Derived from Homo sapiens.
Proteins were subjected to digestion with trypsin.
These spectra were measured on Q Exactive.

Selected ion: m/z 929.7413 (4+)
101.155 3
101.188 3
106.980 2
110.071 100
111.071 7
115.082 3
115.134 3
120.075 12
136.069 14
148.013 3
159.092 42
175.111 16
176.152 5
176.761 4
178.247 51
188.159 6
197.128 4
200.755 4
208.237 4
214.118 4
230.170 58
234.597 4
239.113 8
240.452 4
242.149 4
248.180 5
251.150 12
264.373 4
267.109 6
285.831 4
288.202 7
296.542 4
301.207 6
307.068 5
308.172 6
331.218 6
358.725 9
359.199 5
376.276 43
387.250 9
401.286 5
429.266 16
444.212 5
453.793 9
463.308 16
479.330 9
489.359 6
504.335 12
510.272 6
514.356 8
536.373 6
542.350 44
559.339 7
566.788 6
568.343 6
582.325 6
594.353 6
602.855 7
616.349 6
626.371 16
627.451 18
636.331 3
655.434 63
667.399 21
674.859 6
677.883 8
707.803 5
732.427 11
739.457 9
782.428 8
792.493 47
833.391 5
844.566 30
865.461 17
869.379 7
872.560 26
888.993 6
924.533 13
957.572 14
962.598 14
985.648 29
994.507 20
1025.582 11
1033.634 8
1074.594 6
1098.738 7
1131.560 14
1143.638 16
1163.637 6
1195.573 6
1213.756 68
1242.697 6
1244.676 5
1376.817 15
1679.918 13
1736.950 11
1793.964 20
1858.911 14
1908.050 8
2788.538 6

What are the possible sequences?
1. [+229.1629]-K[+229.1629]EGVLLDYSTDGGITWTLLHEM[+15.9949]DYQK[+229.1629]	confident

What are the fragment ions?
376.276: y1 | 504.335: y2 | 667.399: y3 | 782.428: y4 | 1195.573: y7 | 387.250: b3 2+ | 872.560: b4 | 985.648: b5 | 1098.738: b6 | 1213.756: b7 | 1376.817: b8 | 732.427: b9 2+ | 1679.918: b11 | 1736.950: b12 | 1793.964: b13 | 865.461: y5-CH4SO | 994.507: y6-CH4SO | 1131.560: y7-CH4SO | 844.566: a4 | 110.071: imm H | 159.092: imm W | 230.170: intact tag

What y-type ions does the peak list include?
y1, y2, y3, y4 and y7.

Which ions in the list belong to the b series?
b3, b4, b5, b6, b7, b8, b9, b11, b12 and b13.

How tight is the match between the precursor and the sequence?
The theoretical value, m/z 929.7429, yields a relative error of -1.7 ppm.

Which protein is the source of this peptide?
Reelin (RELN, P78509), residues 2972 to 2997.